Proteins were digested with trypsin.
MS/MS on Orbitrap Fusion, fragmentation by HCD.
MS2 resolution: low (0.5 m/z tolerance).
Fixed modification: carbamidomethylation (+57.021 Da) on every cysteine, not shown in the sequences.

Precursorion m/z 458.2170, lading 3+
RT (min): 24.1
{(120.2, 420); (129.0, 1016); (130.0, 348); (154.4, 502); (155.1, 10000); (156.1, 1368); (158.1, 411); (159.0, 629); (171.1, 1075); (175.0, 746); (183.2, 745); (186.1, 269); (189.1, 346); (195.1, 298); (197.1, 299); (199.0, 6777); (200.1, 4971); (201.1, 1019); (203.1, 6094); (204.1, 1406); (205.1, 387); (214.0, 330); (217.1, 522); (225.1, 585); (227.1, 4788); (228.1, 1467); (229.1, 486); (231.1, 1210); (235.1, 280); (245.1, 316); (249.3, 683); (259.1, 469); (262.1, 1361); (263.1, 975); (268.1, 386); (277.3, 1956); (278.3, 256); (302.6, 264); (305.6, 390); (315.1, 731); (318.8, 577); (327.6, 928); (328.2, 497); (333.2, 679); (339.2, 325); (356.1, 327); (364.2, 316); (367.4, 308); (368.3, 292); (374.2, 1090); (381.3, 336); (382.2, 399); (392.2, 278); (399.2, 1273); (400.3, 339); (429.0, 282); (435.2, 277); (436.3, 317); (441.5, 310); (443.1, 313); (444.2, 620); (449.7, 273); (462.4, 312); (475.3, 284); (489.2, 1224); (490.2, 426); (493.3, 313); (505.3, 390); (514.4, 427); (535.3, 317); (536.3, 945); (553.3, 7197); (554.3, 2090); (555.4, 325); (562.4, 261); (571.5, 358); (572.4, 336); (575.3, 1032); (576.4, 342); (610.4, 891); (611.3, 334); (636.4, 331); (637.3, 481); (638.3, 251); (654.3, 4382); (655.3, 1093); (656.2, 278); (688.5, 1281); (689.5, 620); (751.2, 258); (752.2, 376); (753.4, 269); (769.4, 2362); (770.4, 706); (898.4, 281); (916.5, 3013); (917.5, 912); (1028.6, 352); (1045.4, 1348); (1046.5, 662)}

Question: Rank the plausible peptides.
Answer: {"VMPEFDTPGHSR": "confident"}

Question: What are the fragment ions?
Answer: 120.2 [immonium F]; 158.1 [y1-NH3]; 203.1 [a2]; 231.1 [b2]; 262.1 [y2]; 277.3 [y5(2+)]; 327.6 [y6(2+)]; 328.2 [b3]; 399.2 [y3]; 400.3 [y3 M+1]; 535.3 [y5-H2O]; 536.3 [y5-NH3]; 553.3 [y5]; 554.3 [y5 M+1]; 654.3 [y6]; 655.3 [y6 M+1]; 769.4 [y7]; 770.4 [y7 M+1]; 916.5 [y8]; 1045.4 [y9]; 1046.5 [y9 M+1]

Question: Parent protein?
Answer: Beta-hexosaminidase subunit beta (HEXB, Q29548), residues 259 to 270.